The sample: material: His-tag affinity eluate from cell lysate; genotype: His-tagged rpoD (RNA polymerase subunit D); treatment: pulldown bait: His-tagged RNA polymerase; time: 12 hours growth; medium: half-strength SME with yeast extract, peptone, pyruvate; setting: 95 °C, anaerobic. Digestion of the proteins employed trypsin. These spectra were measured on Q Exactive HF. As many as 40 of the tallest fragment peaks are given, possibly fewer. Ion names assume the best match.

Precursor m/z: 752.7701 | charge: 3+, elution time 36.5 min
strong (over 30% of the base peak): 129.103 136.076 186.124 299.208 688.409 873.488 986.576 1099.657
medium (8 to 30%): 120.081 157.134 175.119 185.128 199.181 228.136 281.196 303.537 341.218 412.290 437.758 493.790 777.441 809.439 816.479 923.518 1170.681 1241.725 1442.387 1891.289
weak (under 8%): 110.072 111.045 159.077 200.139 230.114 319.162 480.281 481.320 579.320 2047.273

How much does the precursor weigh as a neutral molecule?
2255.288 Da, i.e. (m/z − 1.00728) × 3.

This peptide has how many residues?
21 residues in total.

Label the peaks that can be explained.
* 129.103 = y1-H2O+
* 157.134 = internal-AL-CO
* 185.128 = internal-AL
* 186.124 = b2+
* 200.139 = internal-LN-CO
* 228.136 = internal-LN
* 230.114 = internal-TQ
* 281.196 = b3-H2O+
* 299.208 = b3+
* 341.218 = internal-ILN
* 412.290 = b4+
* 493.790 = y9++
* 579.320 = b11++
* 688.409 = y6+
* 777.441 = y15-CH4SO++
* 809.439 = y15++
* 873.488 = y8+
* 986.576 = y9+
* 1099.657 = y10+
* 1241.725 = y12+

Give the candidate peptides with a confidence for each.
1. GKILNITQM[Oxidation]AALLGQQSIRGK (prob. 99%)